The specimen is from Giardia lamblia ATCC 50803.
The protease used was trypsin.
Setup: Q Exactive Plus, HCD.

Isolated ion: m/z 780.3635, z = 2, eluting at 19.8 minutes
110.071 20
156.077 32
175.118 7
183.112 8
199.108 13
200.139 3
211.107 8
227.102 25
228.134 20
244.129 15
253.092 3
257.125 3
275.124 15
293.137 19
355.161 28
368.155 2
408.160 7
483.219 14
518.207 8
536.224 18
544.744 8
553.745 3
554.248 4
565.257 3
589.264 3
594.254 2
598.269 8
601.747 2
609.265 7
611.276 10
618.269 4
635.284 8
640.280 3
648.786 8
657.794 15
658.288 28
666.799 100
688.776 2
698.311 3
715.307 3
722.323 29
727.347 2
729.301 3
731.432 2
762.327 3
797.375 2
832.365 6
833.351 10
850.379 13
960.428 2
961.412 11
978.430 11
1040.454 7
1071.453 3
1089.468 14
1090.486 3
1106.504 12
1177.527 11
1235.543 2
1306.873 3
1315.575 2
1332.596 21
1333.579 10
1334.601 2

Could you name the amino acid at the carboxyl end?
H (histidine).

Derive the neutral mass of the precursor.
The value is 1558.712 Da, the product of (m/z − 1.00728) and 2.

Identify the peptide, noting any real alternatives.
LNPEQQQSVQDHH [99%]

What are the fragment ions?
110.071: H immonium; 156.077: y1; 199.108: internal-PE-CO; 200.139: a2; 211.107: b2-NH3; 227.102: internal-PE; 228.134: b2; 253.092: internal-DH; 257.125: internal-QQ; 275.124: y2-H2O; 293.137: y2; 355.161: internal-PEQ; 408.160: y3; 483.219: internal-PEQQ; 518.207: y4-H2O; 536.224: y4; 544.744: y9-H2O²⁺; 553.745: y9²⁺; 554.248: y9²⁺ isotope; 565.257: b5-NH3; 609.265: y10-H2O²⁺; 611.276: internal-PEQQQ; 618.269: y10²⁺; 635.284: y5; 657.794: y11-H2O²⁺; 658.288: y11-NH3²⁺; 666.799: y11²⁺; 698.311: internal-PEQQQS; 715.307: y12-NH3²⁺; 722.323: y6; 832.365: y7-H2O; 833.351: y7-NH3; 850.379: y7; 960.428: y8-H2O; 961.412: y8-NH3; 978.430: y8; 1089.468: y9-NH3; 1106.504: y9; 1235.543: y10; 1315.575: y11-NH3; 1332.596: y11